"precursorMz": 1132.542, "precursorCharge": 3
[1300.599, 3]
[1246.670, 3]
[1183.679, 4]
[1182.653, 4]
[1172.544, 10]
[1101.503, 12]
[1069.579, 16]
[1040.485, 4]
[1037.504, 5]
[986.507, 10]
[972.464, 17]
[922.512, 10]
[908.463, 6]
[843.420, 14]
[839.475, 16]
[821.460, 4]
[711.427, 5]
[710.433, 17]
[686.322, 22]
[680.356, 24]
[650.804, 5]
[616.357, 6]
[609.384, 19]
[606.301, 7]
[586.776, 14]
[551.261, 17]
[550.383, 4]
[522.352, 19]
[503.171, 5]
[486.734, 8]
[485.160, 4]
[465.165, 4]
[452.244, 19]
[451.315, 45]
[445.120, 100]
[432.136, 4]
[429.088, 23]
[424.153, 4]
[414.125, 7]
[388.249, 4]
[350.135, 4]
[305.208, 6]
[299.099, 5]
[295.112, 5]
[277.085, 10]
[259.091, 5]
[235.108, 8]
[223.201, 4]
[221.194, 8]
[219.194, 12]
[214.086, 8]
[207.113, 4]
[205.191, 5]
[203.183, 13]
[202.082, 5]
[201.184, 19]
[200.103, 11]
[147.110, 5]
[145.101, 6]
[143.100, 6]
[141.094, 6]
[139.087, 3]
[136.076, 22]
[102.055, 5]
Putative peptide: (+304.21)-M(+15.99)VEYEEAQAYADDNSLLFM(+15.99)ETSAK(+304.21) (0.99)
Intensity explained: 47%
Cleavages seen: 14 of 23
Observed mass: 3394.604 Da
Ion assignments:
102.055,imm(E)
136.076,imm(Y)
305.208,intact tag
350.135,int. YAD
424.153,int. FM(+15.99)E
432.136,int. DDNS
451.315,y1
452.244,b1
465.165,int. YADD
522.352,y2
609.384,y3
616.357,b3-CH4SO
680.356,b3
710.433,y4
711.427,y4 isotope
821.460,y5-H2O
839.475,y5
843.420,b4
908.463,b5-CH4SO
922.512,y6-CH4SO
972.464,b5
986.507,y6
1037.504,b6-CH4SO
1069.579,y7-CH4SO
1101.503,b6
1172.544,b7
1182.653,y8-CH4SO
1246.670,y8
1300.599,b8

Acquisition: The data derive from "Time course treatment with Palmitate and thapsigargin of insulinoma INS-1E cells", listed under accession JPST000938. Material from Rattus rattus was analysed. Enzyme used for proteolysis: trypsin. Recorded with HCD fragmentation (instrument: LTQ Orbitrap Velos).